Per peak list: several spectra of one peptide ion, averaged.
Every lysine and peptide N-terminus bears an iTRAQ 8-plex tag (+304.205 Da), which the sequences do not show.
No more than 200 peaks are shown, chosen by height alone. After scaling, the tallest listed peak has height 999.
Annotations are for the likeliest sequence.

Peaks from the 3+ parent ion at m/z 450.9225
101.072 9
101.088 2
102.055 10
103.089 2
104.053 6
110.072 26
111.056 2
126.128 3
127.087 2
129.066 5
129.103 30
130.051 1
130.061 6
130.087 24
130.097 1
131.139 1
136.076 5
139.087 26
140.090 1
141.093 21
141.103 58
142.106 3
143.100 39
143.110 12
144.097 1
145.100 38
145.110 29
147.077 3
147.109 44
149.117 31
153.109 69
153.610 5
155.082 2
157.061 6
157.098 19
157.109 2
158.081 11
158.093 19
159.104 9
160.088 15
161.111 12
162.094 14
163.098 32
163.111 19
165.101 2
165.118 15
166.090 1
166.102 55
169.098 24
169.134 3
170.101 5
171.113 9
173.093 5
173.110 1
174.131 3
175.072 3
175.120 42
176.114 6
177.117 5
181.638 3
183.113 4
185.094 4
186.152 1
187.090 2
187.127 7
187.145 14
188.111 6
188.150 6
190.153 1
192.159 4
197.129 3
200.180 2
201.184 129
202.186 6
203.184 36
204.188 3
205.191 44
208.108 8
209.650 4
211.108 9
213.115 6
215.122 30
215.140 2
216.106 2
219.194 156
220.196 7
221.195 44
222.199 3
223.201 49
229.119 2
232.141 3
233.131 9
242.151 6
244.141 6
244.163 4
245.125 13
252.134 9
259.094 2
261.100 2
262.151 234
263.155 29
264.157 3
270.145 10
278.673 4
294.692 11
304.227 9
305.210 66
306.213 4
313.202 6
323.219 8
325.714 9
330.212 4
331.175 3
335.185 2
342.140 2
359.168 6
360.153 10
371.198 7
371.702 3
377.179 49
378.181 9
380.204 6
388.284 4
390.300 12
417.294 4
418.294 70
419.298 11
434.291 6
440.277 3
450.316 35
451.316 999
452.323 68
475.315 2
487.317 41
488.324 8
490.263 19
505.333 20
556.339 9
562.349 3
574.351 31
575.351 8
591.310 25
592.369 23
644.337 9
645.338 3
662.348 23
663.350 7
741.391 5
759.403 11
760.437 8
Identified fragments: 157.109 is y1-H2O; 158.093 is y1-NH3; 175.120 is y1; 244.141 is y2-H2O; 245.125 is y2-NH3; 252.134 is internal-PAT-H2O; 262.151 is y2; 263.155 is y2 M+1; 264.157 is y2 M+2; 270.145 is internal-PAT; 305.210 is tag ion; 306.213 is tag ion M+1; 359.168 is y3-H2O; 360.153 is y3-NH3; 371.198 is y7-H2O 2+; 371.702 is y7-H2O 2+ M+1; 377.179 is y3; 378.181 is y3 M+1; 380.204 is y7 2+; 390.300 is a1; 418.294 is b1; 419.298 is b1 M+1; 487.317 is b2-H2O; 488.324 is b2-H2O M+1; 490.263 is y4; 505.333 is b2; 574.351 is b3-H2O; 575.351 is b3-H2O M+1; 591.310 is y5; 644.337 is y6-H2O; 645.338 is y6-H2O M+1; 662.348 is y6; 663.350 is y6 M+1; 741.391 is y7-H2O; 759.403 is y7
Peptide call: LSSPATLN(deam)SR (prob. 99%)
Modifications: deamidation on N8; Molecular formula: C50[13C]7H99N16[15N]O20; Calculated monoisotopic mass: 1349.7457 Da; Backbone bonds with an ion: 9 of 9; Order taken from the database: none

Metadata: The sample is from Escherichia coli. The data were collected using HCD fragmentation.